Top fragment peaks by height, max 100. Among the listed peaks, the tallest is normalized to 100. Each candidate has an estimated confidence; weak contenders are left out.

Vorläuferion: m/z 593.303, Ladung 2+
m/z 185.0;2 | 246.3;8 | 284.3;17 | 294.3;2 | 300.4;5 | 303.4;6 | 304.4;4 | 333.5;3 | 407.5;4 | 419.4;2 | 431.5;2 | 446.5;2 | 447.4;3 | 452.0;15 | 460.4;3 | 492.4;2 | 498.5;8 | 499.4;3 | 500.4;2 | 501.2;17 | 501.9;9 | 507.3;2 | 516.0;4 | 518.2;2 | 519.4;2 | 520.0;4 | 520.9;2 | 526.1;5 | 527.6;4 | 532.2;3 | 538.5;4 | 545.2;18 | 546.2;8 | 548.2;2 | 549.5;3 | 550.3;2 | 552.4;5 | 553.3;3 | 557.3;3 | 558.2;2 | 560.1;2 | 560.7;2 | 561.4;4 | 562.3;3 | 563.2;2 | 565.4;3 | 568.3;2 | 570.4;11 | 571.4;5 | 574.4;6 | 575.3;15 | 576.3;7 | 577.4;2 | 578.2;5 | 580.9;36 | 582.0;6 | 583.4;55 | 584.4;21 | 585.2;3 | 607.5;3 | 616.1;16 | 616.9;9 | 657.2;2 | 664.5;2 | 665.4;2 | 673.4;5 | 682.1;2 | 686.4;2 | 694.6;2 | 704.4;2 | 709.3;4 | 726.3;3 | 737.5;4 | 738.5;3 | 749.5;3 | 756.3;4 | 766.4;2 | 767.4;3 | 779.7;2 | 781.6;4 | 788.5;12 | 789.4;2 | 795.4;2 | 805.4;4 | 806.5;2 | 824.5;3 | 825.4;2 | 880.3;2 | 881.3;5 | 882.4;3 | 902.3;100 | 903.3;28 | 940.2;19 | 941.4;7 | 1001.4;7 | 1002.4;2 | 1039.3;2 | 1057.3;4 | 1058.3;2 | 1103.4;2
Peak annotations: b2 (185.0), y2 (246.3), b3 (284.3), y8(2+) (452.0), y9(2+) (501.2), y5-H2O (557.3), y5 (575.3), y5 isotope (576.3), y6-H2O (686.4), b7 (726.3), y7 (805.4), y7 isotope (806.5), y8 (902.3), y8 isotope (903.3), b9 (940.2), b9 isotope (941.4)
Proposed peptide: SPVPTEDVDVK
Reliability: confident, 99%
PTMs: none | Bond coverage: 6 of 10 | From protein: Microtubule-associated protein futsch (BEMITA_LOCUS7537, A0A9P0C8R0) | Residues: 2530-2540 | Taxon: Bemisia tabaci | Measured neutral mass: 1184.591 Da

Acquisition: The analysed material came from Bemisia tabaci. Experimental condition: material: whole adult insects; medium: cotton seedlings. The proteins were cleaved with trypsin. Instrument used: LTQ Orbitrap Velos. The fragment scans are low resolution (about ±0.5 m/z).